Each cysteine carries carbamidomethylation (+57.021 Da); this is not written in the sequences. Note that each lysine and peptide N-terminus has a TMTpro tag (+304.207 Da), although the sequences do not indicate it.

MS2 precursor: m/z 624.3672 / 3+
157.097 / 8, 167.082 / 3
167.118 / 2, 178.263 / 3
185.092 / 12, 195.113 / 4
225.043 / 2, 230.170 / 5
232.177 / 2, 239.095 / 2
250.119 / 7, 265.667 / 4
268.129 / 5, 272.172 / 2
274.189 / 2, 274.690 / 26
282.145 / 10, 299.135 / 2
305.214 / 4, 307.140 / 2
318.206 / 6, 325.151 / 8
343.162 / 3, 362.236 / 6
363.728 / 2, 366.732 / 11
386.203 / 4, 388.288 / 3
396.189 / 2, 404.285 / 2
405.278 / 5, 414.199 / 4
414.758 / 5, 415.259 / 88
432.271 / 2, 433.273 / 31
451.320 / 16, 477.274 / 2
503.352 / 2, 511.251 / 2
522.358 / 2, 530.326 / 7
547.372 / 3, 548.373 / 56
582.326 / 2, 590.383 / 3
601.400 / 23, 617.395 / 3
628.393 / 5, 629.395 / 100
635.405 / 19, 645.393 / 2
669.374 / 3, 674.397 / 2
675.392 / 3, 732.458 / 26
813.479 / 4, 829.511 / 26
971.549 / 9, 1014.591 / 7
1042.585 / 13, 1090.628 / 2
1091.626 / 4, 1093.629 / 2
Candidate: GAPVPSTGAPPSPK
ID confidence: 99%
Formula: C72[13C]14H141N17[15N]4O24
Bond coverage: 11 of 13
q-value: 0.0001
Source protein: Nascent polypeptide-associated complex subunit alpha, muscle-specific form (Naca, P70670)
Location: 754-767
Residues whose order the peaks leave open: P5-S6, T7-G8
Identified fragments:
157.097 / 8 int(PS-CO), 167.082 / 3 int(PS-H2O)
167.118 / 2 int(PP-CO), 178.263 / 3 ?
185.092 / 12 int(PS), 195.113 / 4 int(PP)
225.043 / 2 ?, 230.170 / 5 ?
232.177 / 2 ?, 239.095 / 2 ?
250.119 / 7 ?, 265.667 / 4 ?
268.129 / 5 ?, 272.172 / 2 ?
274.189 / 2 ?, 274.690 / 26 y2 2+
282.145 / 10 int(PPS), 299.135 / 2 ?
305.214 / 4 tag ion, 307.140 / 2 ?
318.206 / 6 y3 2+, 325.151 / 8 ?
343.162 / 3 int(PSTG), 362.236 / 6 b1
363.728 / 2 ?, 366.732 / 11 y4 2+
386.203 / 4 ?, 388.288 / 3 ?
396.189 / 2 ?, 404.285 / 2 ?
405.278 / 5 a2, 414.199 / 4 int(PSTGA)
414.758 / 5 ?, 415.259 / 88 y5 2+
432.271 / 2 ?, 433.273 / 31 b2
451.320 / 16 y1, 477.274 / 2 ?
503.352 / 2 ?, 511.251 / 2 int(PSTGAP)
522.358 / 2 ?, 530.326 / 7 b3
547.372 / 3 ?, 548.373 / 56 y2
582.326 / 2 ?, 590.383 / 3 ?
601.400 / 23 a4, 617.395 / 3 y3-H2O
628.393 / 5 ?, 629.395 / 100 b4
635.405 / 19 y3, 645.393 / 2 ?
669.374 / 3 ?, 674.397 / 2 ?
675.392 / 3 ?, 732.458 / 26 y4
813.479 / 4 b6, 829.511 / 26 y5
971.549 / 9 b8, 1014.591 / 7 a9
1042.585 / 13 b9, 1090.628 / 2 ?
1091.626 / 4 ?, 1093.629 / 2 ?

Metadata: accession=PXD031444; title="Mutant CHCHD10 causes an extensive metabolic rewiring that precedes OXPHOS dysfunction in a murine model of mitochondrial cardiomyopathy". The sample was sourced from Mus musculus. Conditions of this sample: material: heart. Digestion enzyme: trypsin. Instrument = Orbitrap Fusion Lumos; fragmentation = HCD.